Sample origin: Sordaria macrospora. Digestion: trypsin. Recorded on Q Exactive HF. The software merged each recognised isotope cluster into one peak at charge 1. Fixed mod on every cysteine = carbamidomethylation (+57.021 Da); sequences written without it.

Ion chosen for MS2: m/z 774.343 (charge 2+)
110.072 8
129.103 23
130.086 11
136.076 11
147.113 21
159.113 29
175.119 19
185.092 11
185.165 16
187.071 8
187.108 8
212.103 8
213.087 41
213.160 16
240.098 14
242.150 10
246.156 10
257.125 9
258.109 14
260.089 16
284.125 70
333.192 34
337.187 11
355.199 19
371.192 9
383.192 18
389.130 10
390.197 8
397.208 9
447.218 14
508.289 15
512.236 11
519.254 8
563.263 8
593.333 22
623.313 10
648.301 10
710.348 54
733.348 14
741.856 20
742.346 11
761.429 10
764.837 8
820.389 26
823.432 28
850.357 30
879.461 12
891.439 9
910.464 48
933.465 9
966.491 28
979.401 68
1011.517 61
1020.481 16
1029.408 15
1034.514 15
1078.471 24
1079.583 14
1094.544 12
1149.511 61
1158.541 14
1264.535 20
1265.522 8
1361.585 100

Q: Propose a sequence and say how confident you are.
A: SVPDAVESDEADWK
Confidence in the match: almost certain, 99%

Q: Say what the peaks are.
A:
| m/z | ion |
|---|---|
| 147.113 | y1+ |
| 333.192 | y2+ |
| 519.254 | y4+ |
| 648.301 | y5+ |
| 850.357 | y7+ |
| 979.401 | y8+ |
| 1078.471 | y9+ |
| 1149.511 | y10+ |
| 1264.535 | y11+ |
| 1361.585 | y12+ |
| 187.108 | b2+ |
| 129.103 | y1-H2O+ |
| 130.086 | y1-NH3+ |
| 159.113 | a2+ |
| 284.125 | int PDA |
| 383.192 | int VPDA |
| 512.236 | int PDAVE |